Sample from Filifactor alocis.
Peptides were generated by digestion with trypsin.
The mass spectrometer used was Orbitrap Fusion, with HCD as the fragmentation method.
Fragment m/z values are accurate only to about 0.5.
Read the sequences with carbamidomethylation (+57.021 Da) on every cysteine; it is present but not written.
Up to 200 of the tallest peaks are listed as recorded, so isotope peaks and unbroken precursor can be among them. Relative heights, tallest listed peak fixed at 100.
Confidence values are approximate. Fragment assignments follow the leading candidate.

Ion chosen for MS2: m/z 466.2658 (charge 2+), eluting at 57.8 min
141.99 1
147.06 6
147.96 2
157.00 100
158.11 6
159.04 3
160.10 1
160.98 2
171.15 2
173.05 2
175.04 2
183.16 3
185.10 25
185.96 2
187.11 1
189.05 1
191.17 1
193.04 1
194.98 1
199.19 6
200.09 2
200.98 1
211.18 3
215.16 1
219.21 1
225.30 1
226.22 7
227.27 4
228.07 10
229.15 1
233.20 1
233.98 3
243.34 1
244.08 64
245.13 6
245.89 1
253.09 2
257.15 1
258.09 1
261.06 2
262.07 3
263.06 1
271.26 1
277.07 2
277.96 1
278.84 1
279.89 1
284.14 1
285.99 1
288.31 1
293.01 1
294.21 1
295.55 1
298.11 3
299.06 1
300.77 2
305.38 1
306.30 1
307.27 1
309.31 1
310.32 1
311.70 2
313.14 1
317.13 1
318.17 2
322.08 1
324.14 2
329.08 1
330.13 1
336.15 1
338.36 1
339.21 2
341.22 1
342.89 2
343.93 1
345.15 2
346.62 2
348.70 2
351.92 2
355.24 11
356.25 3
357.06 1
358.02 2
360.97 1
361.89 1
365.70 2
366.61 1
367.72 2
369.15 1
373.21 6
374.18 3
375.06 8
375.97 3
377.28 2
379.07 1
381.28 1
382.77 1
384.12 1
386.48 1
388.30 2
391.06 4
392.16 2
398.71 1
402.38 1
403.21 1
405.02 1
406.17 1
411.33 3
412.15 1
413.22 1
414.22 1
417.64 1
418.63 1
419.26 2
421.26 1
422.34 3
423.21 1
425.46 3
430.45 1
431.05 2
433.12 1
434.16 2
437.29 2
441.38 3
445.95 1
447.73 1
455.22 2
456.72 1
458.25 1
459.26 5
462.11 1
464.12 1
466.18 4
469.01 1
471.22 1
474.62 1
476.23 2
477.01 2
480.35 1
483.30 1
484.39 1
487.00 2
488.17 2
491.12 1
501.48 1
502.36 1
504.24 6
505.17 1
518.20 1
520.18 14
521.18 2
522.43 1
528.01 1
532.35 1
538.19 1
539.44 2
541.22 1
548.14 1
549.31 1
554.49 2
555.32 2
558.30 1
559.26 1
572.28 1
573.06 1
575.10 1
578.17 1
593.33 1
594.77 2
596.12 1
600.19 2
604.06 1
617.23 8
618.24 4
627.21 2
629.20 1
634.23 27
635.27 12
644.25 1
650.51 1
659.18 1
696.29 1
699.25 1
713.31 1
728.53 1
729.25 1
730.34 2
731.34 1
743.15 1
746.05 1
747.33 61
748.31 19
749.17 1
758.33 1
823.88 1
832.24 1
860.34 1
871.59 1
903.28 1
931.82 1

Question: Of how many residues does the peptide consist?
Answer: The peptide has 8 residues.

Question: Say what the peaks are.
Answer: y1+ +K (147.06) | y2+ +P (244.08) | y3+ +E (373.21) | y4+ +F (520.18) | y5+ +N (634.23) | y6+ +I (747.33) | b2+ +AI (185.10) | b3+ +I (298.11) | y3-H2O+ (355.24) | y5-NH3+ (617.23) | a2+ (157.00) | y3-H2O+ 13C (356.25) | y4+ 13C (521.18) | y5-NH3+ 13C (618.24) | y5+ 13C (635.27) | y6+ 13C (748.31)

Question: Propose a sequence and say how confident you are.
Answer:
* AIINFEPK (very strong, 99%)